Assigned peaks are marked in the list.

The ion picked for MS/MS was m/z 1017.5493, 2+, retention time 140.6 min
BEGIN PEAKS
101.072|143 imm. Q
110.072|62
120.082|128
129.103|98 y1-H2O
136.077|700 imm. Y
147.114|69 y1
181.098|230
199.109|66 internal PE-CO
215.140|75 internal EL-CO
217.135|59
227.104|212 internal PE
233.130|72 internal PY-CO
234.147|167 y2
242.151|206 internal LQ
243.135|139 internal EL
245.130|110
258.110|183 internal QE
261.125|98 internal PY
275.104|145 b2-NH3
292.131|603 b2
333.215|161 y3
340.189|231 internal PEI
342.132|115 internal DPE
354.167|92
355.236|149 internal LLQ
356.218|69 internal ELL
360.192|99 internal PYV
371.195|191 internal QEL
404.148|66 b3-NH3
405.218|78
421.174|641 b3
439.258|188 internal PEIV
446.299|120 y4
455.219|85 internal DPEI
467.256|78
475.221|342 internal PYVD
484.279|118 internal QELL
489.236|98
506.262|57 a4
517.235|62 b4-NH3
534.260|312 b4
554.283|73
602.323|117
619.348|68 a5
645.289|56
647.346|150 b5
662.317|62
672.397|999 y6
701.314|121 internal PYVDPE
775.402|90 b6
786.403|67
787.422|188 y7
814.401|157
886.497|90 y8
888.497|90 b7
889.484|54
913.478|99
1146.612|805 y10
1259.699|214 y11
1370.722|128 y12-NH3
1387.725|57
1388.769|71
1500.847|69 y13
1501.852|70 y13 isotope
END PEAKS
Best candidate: YQELLQLPYVDPEIVSK (0.99)
PTMs: none | Molecular formula: C95H148N20O29 | Error: +5.9 ppm | Bond coverage: 13 of 16 | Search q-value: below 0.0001 | Protein's organism: Candida albicans | Order not shown by the fragments: Y1-Q2, P8-Y9, P12-E13

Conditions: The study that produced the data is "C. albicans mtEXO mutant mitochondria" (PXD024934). The sample under study is from Candida albicans. The sample: material: isolated mitochondria; extract: FASP trypsin digest. Peptides were generated by digestion with trypsin. The instrument in this experiment was LTQ Orbitrap Elite; ions were fragmented by HCD.